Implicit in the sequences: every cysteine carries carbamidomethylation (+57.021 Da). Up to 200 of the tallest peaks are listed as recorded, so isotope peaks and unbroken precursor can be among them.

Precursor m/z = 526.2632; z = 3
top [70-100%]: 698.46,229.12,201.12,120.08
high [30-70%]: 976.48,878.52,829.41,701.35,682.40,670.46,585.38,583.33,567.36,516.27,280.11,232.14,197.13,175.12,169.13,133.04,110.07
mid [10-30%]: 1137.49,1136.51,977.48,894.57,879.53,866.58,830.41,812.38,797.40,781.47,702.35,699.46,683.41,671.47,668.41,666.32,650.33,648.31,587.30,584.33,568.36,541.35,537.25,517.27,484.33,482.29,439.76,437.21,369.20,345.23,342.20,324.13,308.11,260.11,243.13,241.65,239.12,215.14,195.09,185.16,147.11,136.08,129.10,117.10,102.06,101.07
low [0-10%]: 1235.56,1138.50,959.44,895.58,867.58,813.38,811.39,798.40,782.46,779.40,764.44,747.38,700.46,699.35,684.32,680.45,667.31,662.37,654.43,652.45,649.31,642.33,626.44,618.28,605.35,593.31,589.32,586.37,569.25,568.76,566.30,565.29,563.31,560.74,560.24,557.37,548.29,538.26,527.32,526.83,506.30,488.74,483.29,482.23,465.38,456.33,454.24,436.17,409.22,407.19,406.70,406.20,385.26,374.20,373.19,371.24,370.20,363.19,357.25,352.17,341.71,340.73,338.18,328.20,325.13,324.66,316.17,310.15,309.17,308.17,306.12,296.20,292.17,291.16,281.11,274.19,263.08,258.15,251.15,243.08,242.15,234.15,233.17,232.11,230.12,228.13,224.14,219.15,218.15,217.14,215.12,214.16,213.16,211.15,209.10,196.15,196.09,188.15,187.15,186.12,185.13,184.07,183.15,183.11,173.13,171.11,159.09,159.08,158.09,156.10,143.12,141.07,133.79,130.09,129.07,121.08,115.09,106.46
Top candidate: VEIVCFQNAFHGR (0.99)
Elemental formula: C70H105N21O19S
Calculated monoisotopic mass: 1575.7616 Da
Precursor error: +3.9 ppm
Explained intensity: 38%
Bonds covered: 11 of 12
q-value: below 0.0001
Source protein: Acetylornithine aminotransferase, mitochondrial (arg-8, Q9P3I3)
Protein positions: 187-199
Residues the ladder does not order: V1-E2
Matched peaks: 175.12: y1, 232.14: y2, 369.20: y3, 516.27: y4, 587.30: y5, 701.35: y6, 829.41: y7, 976.48: y8, 488.74: y8++, 1136.51: y9, 568.76: y9++, 618.28: y10++, 229.12: b2, 342.20: b3, 158.09: y1-NH3, 352.17: y3-NH3, 684.32: y6-NH3, 812.38: y7-NH3, 406.70: y7-NH3++, 959.44: y8-NH3, 560.24: y9-NH3++, 666.32: y11-NH3++, 201.12: a2, 373.19: int(IVC), 436.17: int(CFQ), 101.07: imm(Q), 102.06: imm(E), 110.07: imm(H), 120.08: imm(F), 133.04: imm(C(cam)), 121.08: imm(F) isotope, 230.12: b2 isotope, 370.20: y3 isotope, 517.27: y4 isotope, 560.74: y9-NH3++ isotope, 569.25: y9++ isotope, 702.35: y6 isotope, 813.38: y7-NH3 isotope, 830.41: y7 isotope, 977.48: y8 isotope

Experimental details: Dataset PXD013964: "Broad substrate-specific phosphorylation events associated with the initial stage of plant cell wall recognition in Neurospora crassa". The sample was taken from Neurospora crassa. Recorded for this sample: strain: FGSC 2489; genotype: wild type; medium: Vogel's salts, pre-grown on 2% sucrose; treatment: D-xylose; dose: 2 mM; time: 2 minute. Protein digestion was performed with trypsin. Acquired on Q Exactive.